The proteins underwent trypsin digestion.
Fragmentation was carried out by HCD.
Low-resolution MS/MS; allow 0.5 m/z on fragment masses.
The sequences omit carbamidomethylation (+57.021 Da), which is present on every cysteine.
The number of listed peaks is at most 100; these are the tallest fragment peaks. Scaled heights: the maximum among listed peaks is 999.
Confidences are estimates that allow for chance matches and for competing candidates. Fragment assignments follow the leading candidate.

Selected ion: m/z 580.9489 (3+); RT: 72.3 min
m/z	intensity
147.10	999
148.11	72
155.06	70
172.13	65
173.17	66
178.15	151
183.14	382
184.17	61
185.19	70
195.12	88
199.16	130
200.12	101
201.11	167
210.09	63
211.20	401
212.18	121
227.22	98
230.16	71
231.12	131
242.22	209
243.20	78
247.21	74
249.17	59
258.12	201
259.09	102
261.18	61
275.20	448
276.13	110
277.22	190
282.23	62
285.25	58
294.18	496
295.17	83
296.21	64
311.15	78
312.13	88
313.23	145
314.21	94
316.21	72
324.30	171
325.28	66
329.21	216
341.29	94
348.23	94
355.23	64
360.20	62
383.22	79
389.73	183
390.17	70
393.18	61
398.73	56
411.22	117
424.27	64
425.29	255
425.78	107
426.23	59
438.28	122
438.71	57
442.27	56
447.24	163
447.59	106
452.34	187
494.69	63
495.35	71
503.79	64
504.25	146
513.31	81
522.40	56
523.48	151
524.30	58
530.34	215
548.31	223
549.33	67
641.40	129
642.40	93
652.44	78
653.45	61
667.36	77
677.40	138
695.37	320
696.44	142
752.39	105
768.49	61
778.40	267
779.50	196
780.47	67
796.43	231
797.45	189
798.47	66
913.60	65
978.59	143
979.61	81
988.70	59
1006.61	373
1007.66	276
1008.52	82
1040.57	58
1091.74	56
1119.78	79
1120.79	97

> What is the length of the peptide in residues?
It contains 15 residues.

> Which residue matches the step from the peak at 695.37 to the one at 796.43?
Subtraction gives 101.06, which matches the residue mass of threonine (T) (101.05).

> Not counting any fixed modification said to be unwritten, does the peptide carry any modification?
Nope.

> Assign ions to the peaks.
147.10 = y1+, 294.18 = y2+, 275.20 = b2+, 548.31 = b5+, 695.37 = b6+, 348.23 = b6++, 796.43 = b7+, 398.73 = b7++, 447.24 = b8++, 1006.61 = b9+, 503.79 = b9++, 1119.78 = b10+, 277.22 = y2-NH3+, 530.34 = b5-H2O+, 677.40 = b6-H2O+, 778.40 = b7-H2O+, 389.73 = b7-H2O++, 438.28 = b8-H2O++, 247.21 = a2+, 667.36 = a6+, 549.33 = b5+ isotope, 696.44 = b6+ isotope, 1007.66 = b9+ isotope

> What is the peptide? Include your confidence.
{"HHGSEFTPLLQAEFQ": 0.99}

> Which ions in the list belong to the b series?
b2, b5, b6, b7, b8, b9 and b10.

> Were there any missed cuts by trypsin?
Missed sites: 0.

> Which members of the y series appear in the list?
y1 and y2.

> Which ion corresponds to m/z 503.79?
The peak at m/z 503.79 is b9++: the first 9 residues (HHGSEFTPL), charge 2+.